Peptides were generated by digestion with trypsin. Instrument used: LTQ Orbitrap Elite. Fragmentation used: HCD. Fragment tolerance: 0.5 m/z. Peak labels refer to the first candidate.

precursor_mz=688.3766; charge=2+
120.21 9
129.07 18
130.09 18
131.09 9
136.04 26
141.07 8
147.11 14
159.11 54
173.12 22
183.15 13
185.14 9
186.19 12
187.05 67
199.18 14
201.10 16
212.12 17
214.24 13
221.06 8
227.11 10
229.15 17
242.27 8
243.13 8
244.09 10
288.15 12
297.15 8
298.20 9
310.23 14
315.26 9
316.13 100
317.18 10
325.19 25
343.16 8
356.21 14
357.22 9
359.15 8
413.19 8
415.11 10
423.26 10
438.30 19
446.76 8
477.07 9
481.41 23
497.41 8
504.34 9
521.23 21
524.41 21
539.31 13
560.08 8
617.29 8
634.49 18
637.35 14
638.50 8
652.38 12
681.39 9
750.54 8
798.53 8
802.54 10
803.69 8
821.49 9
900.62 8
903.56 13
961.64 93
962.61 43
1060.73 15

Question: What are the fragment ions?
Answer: b3 316.13 | y8 961.64 | b2 187.05 | a2 159.11 | y8+i 962.61 | Imm-Y 136.04 | y8^2 481.41 | y4 524.41 | y1-NH3 130.09 | y1-H2O 129.07 | y9 1060.73 | y5 637.35 | y1 147.11 | y2 310.23 | a3 288.15 | b4 415.11 | y3 423.26 | b3-H2O 298.20 | y6 750.54 | y5+i 638.50

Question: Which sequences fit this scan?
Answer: DAEVPNILTIYK
Match probability: 99%

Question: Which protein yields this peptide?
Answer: Aminotransferase class I and II (Ccel_1965, B8I3H0, Ruminiclostridium cellulolyticum), residues 222 to 233.